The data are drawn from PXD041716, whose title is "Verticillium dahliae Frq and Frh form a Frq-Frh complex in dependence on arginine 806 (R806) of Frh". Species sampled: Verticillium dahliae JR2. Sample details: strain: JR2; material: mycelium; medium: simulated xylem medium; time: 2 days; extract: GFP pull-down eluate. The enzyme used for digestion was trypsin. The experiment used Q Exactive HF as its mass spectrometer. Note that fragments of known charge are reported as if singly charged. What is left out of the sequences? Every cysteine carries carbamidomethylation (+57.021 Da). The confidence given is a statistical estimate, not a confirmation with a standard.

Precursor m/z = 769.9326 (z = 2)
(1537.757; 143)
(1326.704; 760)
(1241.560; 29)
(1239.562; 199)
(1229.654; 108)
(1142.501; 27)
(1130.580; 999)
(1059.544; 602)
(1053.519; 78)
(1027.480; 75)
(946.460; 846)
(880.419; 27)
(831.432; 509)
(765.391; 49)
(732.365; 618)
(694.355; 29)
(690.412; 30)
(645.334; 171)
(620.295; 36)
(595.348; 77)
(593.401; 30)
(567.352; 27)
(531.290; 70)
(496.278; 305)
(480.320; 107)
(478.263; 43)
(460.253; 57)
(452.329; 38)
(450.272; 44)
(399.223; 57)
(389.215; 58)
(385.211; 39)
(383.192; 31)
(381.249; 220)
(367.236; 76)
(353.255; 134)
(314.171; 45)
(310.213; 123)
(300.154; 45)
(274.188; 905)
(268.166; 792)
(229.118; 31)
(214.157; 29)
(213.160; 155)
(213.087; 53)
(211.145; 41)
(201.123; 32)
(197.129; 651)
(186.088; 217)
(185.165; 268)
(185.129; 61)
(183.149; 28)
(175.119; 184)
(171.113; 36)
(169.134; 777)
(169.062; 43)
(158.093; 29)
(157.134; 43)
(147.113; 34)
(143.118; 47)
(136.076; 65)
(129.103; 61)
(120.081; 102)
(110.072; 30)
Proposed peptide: VLPVALDVSNAADVR (0.99)
Modifications: none | Molecular formula: C67H115N19O22 | Calculated mass: 1537.8464 Da | Cleavages seen: 13 of 14 | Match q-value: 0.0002 | Measured neutral mass: 1537.851 Da
Assignments: 143.118 = int VA-CO | 157.134 = int AL-CO | 158.093 = y1-NH3 | 169.134 = int PV-CO | 171.113 = int VA | 175.119 = y1 | 183.149 = int LP-CO | 185.129 = int AL | 185.165 = a2 | 186.088 = int NA | 197.129 = int PV | 201.123 = int LD-CO | 211.145 = int LP | 213.160 = b2 | 229.118 = int LD | 268.166 = int PVA | 274.188 = y2 | 300.154 = int ALD | 310.213 = b3 | 381.249 = int LPVA | 389.215 = y3 | 399.223 = int VALD | 460.253 = y4 | 480.320 = b5 | 496.278 = int PVALD | 531.290 = y5 | 593.401 = b6 | 595.348 = int PVALDV | 645.334 = y6 | 732.365 = y7 | 831.432 = y8 | 946.460 = y9 | 1059.544 = y10 | 1130.580 = y11 | 1229.654 = y12 | 1326.704 = y13